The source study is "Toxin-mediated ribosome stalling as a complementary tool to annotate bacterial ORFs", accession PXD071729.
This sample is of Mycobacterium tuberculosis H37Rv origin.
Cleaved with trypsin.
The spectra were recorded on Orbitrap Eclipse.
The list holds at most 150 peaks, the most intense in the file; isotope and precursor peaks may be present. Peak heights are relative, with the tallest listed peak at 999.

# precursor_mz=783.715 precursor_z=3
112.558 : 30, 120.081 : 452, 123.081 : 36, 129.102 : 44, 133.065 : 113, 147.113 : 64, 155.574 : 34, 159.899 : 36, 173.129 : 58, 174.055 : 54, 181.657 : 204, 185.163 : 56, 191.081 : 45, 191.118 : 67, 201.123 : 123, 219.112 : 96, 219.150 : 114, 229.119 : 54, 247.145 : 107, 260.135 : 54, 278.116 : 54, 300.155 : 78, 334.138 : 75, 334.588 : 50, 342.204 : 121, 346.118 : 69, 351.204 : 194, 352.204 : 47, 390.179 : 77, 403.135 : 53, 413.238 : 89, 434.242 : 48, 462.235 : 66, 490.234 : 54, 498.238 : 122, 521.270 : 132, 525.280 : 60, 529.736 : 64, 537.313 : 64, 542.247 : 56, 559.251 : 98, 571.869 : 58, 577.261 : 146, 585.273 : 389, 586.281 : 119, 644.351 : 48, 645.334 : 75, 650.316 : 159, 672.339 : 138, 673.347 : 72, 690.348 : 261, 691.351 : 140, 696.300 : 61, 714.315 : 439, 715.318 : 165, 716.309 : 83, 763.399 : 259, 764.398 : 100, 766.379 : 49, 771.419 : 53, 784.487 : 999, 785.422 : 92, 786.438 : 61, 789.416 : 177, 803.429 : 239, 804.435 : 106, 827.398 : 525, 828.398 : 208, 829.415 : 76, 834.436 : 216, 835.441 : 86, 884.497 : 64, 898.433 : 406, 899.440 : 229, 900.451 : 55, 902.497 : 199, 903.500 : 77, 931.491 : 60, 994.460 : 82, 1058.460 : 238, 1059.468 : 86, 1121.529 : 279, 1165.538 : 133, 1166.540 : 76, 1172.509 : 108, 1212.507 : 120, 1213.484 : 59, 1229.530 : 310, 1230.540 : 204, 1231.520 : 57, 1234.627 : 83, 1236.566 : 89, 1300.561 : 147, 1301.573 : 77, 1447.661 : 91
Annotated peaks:
147.113 y1
351.204 y3
498.238 y4
585.273 y5
714.315 y6
827.398 y7
898.433 y8
1058.460 y9
529.736 y9^2+
1172.509 y10
1229.530 y11
1300.561 y12
201.123 b2
462.235 b4
577.261 b5
690.348 b6
803.429 b7
902.497 b8
129.102 y1-H2O
521.270 y5-CH4SO
650.316 y6-CH4SO
696.300 y6-H2O
763.399 y7-CH4SO
834.436 y8-CH4SO
994.460 y9-CH4SO
1165.538 y11-CH4SO
1212.507 y11-NH3
1236.566 y12-CH4SO
559.251 b5-H2O
672.339 b6-H2O
785.422 b7-H2O
173.129 a2
434.242 a4
191.118 FA-CO internal
219.112 FA internal
219.150 VF-CO internal
229.119 DL internal
247.145 VF internal
300.155 ADL internal
342.204 DLI internal
346.118 NC(cam)A internal
390.179 FAGN internal
413.238 ADLI internal
120.081 imm(F)
352.204 y3 iso1
586.281 y5 iso1
673.347 b6-H2O iso1
691.351 b6 iso1
715.318 y6 iso1
764.398 y7-CH4SO iso1
804.435 b7 iso1
828.398 y7 iso1
835.441 y8-CH4SO iso1
899.440 y8 iso1
900.451 y8 iso2
903.500 b8 iso1
1059.468 y9 iso1
1166.540 y11-CH4SO iso1
1230.540 y11 iso1
1301.573 y12 iso1
Ranked matches:
- LSW(kyn)ADLIVFAGNC(cam)ALESM(ox)GFK, 45%
- LSW(kyn)ADLLVFAGNC(cam)ALESM(ox)GFK, 45%
Mass alone cannot separate the I and L versions.
Observed mass: 2348.123 Da